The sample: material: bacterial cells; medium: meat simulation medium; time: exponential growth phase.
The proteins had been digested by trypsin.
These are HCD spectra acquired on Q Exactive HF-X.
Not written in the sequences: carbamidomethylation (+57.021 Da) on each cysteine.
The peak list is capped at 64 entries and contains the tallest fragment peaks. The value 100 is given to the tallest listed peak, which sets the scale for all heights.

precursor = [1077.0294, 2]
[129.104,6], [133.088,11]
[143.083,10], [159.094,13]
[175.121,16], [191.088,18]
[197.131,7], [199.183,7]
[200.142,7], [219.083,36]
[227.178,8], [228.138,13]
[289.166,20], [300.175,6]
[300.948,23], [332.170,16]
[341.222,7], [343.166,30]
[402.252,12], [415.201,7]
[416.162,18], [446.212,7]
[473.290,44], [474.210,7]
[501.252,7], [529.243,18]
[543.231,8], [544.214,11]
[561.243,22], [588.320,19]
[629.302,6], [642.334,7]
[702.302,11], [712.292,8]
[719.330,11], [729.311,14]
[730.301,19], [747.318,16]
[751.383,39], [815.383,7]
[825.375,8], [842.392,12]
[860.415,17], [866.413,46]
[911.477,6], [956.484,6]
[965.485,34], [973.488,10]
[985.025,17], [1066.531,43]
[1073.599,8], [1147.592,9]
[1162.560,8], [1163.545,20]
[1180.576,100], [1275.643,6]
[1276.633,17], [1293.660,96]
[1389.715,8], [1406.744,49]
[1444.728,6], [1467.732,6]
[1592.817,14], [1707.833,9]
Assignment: SMLNDWLLNTVDYDALNR, 0.90
Mods: none
Precursor mass error: +8.5 ppm
Backbone bonds with an ion: 16 of 17
Observed mass: 2152.044 Da
Stretches of unproven order: S1-M2
Fragment matches:
159.094 imm W
175.121 y1+
191.088 a2+
199.183 int LL-CO
200.142 int LN-CO
219.083 b2+
227.178 int LL
228.138 int LN
289.166 y2+
300.175 int WL
332.170 b3+
341.222 int LLN
343.166 int LND
402.252 y3+
415.201 int DWL
416.162 int NDW
446.212 b4+
473.290 y4+
474.210 int MLND
543.231 b5-H2O+
544.214 b5-NH3+
561.243 b5+
588.320 y5+
719.330 a6+
729.311 b6-H2O+
730.301 b6-NH3+
747.318 b6+
751.383 y6+
842.392 b7-H2O+
860.415 b7+
866.413 y7+
965.485 y8+
973.488 b8+
1066.531 y9+
1162.560 y10-H2O+
1163.545 y10-NH3+
1180.576 y10+
1275.643 y11-H2O+
1276.633 y11-NH3+
1293.660 y11+
1389.715 y12-NH3+
1406.744 y12+
1592.817 y13+
1707.833 y14+